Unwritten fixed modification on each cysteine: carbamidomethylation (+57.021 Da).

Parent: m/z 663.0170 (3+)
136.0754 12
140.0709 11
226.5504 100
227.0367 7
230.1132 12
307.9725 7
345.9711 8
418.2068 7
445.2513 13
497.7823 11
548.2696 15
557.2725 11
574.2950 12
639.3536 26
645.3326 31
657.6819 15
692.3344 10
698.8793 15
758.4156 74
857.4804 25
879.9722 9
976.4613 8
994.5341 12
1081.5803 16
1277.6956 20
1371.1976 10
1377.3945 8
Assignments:
* 445.2513 = y4
* 574.2950 = y5
* 645.3326 = y6
* 758.4156 = y7
* 857.4804 = y8
* 994.5341 = y9
* 1081.5803 = y10
* 1277.6956 = y12
* 639.3536 = y12++
* 230.1132 = b2
* 557.2725 = y5-NH3
* 698.8793 = y13-H2O++
* 692.3344 = b6-H2O
Assignment: QTTEIHPVSHVIAENGVR
Posterior probability: 99%
Modified residues: none
Monoisotopic mass: 1986.0283 Da
Explained intensity: 55%
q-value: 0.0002
Measured neutral mass: 1986.029 Da
Order taken from the database: Q1-T2, T3-H6, P7-V8, N15-R18

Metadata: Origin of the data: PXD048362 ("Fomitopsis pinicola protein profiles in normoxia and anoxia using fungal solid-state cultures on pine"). The sample was prepared from Fomitopsis pinicola. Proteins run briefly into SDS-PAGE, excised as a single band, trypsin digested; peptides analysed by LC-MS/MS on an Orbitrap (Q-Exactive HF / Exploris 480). The protein sample was treated with trypsin for digestion. The data come from Orbitrap Exploris 480.